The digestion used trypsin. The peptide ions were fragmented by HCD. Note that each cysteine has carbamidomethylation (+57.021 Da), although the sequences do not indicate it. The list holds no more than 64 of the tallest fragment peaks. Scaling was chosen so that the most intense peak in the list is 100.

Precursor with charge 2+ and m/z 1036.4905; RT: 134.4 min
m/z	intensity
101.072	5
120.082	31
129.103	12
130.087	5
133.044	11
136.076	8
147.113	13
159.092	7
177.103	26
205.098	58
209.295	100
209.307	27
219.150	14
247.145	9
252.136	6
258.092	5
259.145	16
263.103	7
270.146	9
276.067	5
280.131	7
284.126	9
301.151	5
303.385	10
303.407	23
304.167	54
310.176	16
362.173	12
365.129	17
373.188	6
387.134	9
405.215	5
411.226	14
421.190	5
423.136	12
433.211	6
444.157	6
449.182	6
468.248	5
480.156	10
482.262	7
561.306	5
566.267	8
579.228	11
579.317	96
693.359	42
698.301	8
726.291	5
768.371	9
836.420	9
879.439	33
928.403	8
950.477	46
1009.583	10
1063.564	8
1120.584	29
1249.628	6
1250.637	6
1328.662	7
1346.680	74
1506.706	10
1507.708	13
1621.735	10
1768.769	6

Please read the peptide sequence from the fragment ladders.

The neutral mass of the precursor (m/z 1036.4905, 2+) is 2070.966 Da.

y fragments, read from the C-terminus, starting with one water and one proton (19.018):
y1 147.113: +128.095 = K
y2 310.176: +163.063 = Y
y3 411.226: +101.050 = T
y4 482.262: +71.036 = A
y5 579.317: +97.055 = P
y6 693.359: +114.042 = N
y7 879.439: +186.080 = W
y8 950.477: +71.038 = A
y9 1063.564: +113.087 = L/I
y10 1120.584: +57.020 = G
y11 1249.628: +129.044 = E
y12 1346.680: +97.052 = P
y13 1506.706: +160.026 = C(+57.02)
y14 1621.735: +115.029 = D
The whole peptide (MH+) lies 450.24 above the last y ion, matching residues not identified by this step

b ions read from the N-terminal end; the starting point is a proton (1.007):
b2 205.098: +204.091 = perhaps F + G (order unknown)
b3 304.167: +99.069 = V
b5 566.267: +262.100 = perhaps D + F, or M + M (order unknown)
b6 726.291: +160.024 = C(+57.02)

The complement of y 1621.735 lies 147.08 from b 304.167: F

What the steps support is [gap 204.091]VFDCPEGLAWNPATYK; they leave the rest open. I and L are not distinguished.

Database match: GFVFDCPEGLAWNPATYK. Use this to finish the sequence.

GF weighs 204.090, for the gap of 204.091.
Whole peptide: calculated 2070.951 Da, measured 2070.966.

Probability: 99%
Peak labels:
* 147.113 = y1
* 310.176 = y2
* 411.226 = y3
* 482.262 = y4
* 579.317 = y5
* 693.359 = y6
* 879.439 = y7
* 950.477 = y8
* 1063.564 = y9
* 1120.584 = y10
* 1249.628 = y11
* 1346.680 = y12
* 1506.706 = y13
* 1621.735 = y14
* 205.098 = b2
* 304.167 = b3
* 566.267 = b5
* 726.291 = b6
* 129.103 = y1-H2O
* 130.087 = y1-NH3
* 561.306 = y5-H2O
* 1328.662 = y12-H2O
* 177.103 = a2
* 698.301 = a6
* 219.150 = internal FV-CO
* 247.145 = internal FV
* 252.136 = internal PAT-H2O
* 258.092 = internal CP
* 263.103 = internal FD
* 270.146 = internal PAT
* 276.067 = internal DC
* 284.126 = internal PEG
* 362.173 = internal VFD
* 387.134 = internal CPE
* 423.136 = internal FDC
* 433.211 = internal PATY
* 444.157 = internal CPEG
* 468.248 = internal PEGLA
* 120.082 = immonium F
* 133.044 = immonium C(cam)
* 136.076 = immonium Y
* 159.092 = immonium W
* 1250.637 = y11 13C
* 1507.708 = y13 13C